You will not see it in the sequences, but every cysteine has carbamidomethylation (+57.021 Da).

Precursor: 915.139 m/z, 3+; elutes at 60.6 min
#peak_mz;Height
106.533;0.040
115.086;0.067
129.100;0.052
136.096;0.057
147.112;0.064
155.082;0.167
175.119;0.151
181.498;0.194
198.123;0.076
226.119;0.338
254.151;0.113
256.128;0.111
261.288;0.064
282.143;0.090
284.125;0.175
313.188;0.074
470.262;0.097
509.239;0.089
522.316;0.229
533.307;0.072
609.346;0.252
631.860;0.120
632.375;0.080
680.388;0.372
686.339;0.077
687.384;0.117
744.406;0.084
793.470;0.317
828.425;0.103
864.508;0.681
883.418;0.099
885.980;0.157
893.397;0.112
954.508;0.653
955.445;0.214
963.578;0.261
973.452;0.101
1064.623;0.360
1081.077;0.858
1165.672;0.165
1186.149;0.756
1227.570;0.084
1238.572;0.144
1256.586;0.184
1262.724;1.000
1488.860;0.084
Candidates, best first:
1. GPSVSSGQTATPGEPQPTTVAIASPHLR | 90%
Modifications: none; Formula: C117H191N35O41; Monoisotopic mass: 2742.3937 Da; Protein match: Formin FRM2 (FRM2, A0A125YM16); Position in protein: 2586-2613
Fragment matches: 175.12 is y(1); 522.32 is y(4); 609.35 is y(5); 680.39 is y(6); 793.47 is y(7); 864.51 is y(8); 963.58 is y(9); 1064.62 is y(10); 1165.67 is y(11); 1262.72 is y(12); 631.86 is y(12)^2+; 885.98 is y(17)^2+; 155.08 is b(2); 973.45 is b(11); 1256.59 is b(14); 687.38 is y(13)-NH3^2+; 955.45 is b(11)-H2O; 1238.57 is b(14)-H2O; 198.12 is internal-PQ-CO; 226.12 is internal-PQ; 256.13 is internal-TPG; 284.13 is internal-PGE; 470.26 is internal-PTTVA; 509.24 is internal-PGEPQ

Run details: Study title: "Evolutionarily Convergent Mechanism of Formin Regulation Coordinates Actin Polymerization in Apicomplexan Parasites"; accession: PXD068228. The sample was obtained from Toxoplasma gondii ME49. The study asks how formin 1 (FRM1) in Toxoplasma gondii is positioned at the parasite apex and regulated during the switch from intracellular replication to motility. Proteins bound to beads, likely co-purifying with FRM1, were identified by mass spectrometry; this revealed a complex with a protein methyltransferase. Recorded for this sample: strain: ME49; extract: in-gel tryptic digest. The proteins had been digested by trypsin. Data acquired on Orbitrap Eclipse.